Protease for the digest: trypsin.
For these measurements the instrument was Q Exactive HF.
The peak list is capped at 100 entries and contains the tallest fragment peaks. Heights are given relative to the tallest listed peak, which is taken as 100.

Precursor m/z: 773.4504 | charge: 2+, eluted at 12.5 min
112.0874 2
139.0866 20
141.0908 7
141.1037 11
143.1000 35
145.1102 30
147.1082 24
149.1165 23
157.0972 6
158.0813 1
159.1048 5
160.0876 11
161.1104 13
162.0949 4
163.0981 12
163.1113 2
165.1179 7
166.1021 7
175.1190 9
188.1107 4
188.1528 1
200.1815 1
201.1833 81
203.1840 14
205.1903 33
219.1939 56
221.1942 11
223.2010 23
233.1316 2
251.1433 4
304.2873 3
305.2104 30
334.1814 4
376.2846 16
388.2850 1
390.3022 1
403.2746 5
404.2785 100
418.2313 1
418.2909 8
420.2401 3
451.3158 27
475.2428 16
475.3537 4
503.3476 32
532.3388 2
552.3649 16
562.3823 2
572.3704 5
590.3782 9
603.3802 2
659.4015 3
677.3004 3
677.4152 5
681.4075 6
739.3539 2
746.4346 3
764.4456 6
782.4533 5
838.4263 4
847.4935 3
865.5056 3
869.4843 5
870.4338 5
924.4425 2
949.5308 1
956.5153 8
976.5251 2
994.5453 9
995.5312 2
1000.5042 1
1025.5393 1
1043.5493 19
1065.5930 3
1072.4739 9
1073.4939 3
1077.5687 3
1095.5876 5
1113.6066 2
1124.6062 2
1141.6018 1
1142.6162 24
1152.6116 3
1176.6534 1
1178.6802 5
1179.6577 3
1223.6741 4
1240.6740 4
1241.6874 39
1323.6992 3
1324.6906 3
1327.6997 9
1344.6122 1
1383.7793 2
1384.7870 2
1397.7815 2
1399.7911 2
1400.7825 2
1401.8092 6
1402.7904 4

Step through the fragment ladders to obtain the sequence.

Neutral mass 1544.886 Da (precursor m/z 773.4504, 2+).

From the C-terminus, the y series, with water plus one proton (19.018) as its origin:
y1 451.3158: +432.2980 = K(+304.21)
y2 552.3649: +101.0491 = T
y3 681.4075: +129.0426 = E
y4 782.4533: +101.0458 = T
y5 869.4843: +87.0310 = S
y6 956.5153: +87.0310 = S
y7 1043.5493: +87.0340 = S
y8 1142.6162: +99.0669 = V
Beyond the last y ion, up to the whole peptide (MH+): 403.28 = V with the terminal +304.21

Take a proton (1.007) as the start and read the b series from the N-terminus:
b1 404.2785: +403.2712 = V with the terminal +304.21
b2 503.3476: +99.0691 = V
b3 590.3782: +87.0306 = S
b4 677.4152: +87.0370 = S
b5 764.4456: +87.0304 = S
b7 994.5453: +230.0997 = a gap that may be E + T, or M + V (this step gives no order)
b8 1095.5876: +101.0423 = T
Spacing between the final b ion and MH+ minus water: 432.30 = K(+304.21)

(itraq8)-VVSSSTETK(itraq8), calculated mass 1544.887 Da, is the peptide that was matched.

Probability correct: 0.99
Marked peaks:
| m/z | ion |
|---|---|
| 305.2104 | intact tag |
| 376.2846 | a1 |
| 404.2785 | b1 |
| 451.3158 | y1 |
| 475.3537 | a2 |
| 503.3476 | b2 |
| 552.3649 | y2 |
| 562.3823 | a3 |
| 572.3704 | b3-H2O |
| 590.3782 | b3 |
| 659.4015 | b4-H2O |
| 677.4152 | b4 |
| 681.4075 | y3 |
| 746.4346 | b5-H2O |
| 764.4456 | b5 |
| 782.4533 | y4 |
| 869.4843 | y5 |
| 956.5153 | y6 |
| 976.5251 | b7-H2O |
| 994.5453 | b7 |
| 1025.5393 | y7-H2O |
| 1043.5493 | y7 |
| 1077.5687 | b8-H2O |
| 1095.5876 | b8 |
| 1124.6062 | y8-H2O |
| 1142.6162 | y8 |